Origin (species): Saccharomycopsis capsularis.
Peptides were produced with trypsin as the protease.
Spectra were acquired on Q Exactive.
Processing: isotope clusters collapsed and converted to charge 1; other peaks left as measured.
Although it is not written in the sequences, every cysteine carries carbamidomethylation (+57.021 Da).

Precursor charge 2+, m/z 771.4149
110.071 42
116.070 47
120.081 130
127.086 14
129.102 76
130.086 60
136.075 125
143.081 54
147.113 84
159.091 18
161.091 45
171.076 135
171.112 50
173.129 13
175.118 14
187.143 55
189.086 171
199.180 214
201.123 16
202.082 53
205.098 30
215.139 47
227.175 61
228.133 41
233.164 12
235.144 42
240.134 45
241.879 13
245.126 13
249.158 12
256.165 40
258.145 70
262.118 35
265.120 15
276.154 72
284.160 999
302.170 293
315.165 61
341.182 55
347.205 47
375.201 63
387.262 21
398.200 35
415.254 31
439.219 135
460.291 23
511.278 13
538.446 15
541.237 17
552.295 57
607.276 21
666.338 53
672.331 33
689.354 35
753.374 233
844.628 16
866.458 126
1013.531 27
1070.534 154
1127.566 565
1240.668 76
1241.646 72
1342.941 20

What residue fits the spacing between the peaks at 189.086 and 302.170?
The spacing comes out at 113.084. That corresponds to leucine or isoleucine (L/I), residue mass 113.084.

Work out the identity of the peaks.
  284.160 b3-H2O+
  1127.566 y10+
  302.170 b3+
  753.374 y6+
  199.180 II-CO internal
  189.086 b2+
  1070.534 y9+
  439.219 y3+
  171.076 b2-H2O+
  120.081 imm F
  866.458 y7+
  136.075 imm Y
  147.113 y1+
  1240.668 y11+
  129.102 y1-H2O+
  276.154 y2+
  258.145 y2-H2O+
  375.201 IGGF internal
  315.165 LSN internal
  227.175 II internal
  130.086 y1-NH3+
  552.295 y4+
  187.143 TI-CO internal
  202.082 SN internal
  666.338 y5+
  171.112 IG internal
  215.139 TI internal
  161.091 a2+
  228.133 NL internal
  262.118 GGF internal
  415.254 b4+
  205.098 GF internal
  1013.531 y8+
  201.123 LS internal
  511.278 b6-H2O+
  173.129 LS-CO internal

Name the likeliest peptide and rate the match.
1) STIIGGFLSNLYEK (firm, 99%)

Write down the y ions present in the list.
y1, y2, y3, y4, y5, y6, y7, y8, y9, y10 and y11.

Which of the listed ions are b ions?
b2, b3 and b4.

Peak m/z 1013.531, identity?
The ion at m/z 1013.531 is y8+, corresponding to the last 8 residues (FLSNLYEK), charge 1+.

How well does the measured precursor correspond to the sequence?
Calculated m/z 771.4141 implies an error of +1.0 ppm.